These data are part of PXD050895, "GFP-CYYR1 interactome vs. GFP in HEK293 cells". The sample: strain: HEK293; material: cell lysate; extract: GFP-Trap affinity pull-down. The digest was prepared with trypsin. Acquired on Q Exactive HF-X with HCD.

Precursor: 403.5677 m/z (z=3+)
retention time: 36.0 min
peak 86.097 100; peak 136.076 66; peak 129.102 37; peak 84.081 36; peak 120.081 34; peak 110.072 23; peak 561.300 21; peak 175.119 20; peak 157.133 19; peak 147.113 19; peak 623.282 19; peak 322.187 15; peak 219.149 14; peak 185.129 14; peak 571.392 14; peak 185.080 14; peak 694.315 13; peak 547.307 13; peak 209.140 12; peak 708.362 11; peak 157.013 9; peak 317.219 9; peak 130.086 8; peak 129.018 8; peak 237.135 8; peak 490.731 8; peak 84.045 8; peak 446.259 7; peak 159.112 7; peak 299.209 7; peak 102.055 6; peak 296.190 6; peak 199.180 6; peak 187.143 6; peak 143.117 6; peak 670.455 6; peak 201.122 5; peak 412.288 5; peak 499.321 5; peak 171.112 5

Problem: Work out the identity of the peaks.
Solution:
- immonium E-H2O, 84.045
- immonium K-NH3, 84.081
- immonium L/I, 86.097
- immonium E, 102.055
- y(1)-H2O, 129.102
- y(1)-NH3, 130.086
- immonium Y, 136.076
- y(1), 147.113
- y(3)++, 159.112
- b(3), 299.209
- y(3), 317.219
- b(4), 412.288
- y(4), 446.259
- b(5), 499.321
- y(5), 547.307

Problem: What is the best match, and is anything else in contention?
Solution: KAVISYTEGLK - almost certain, 99%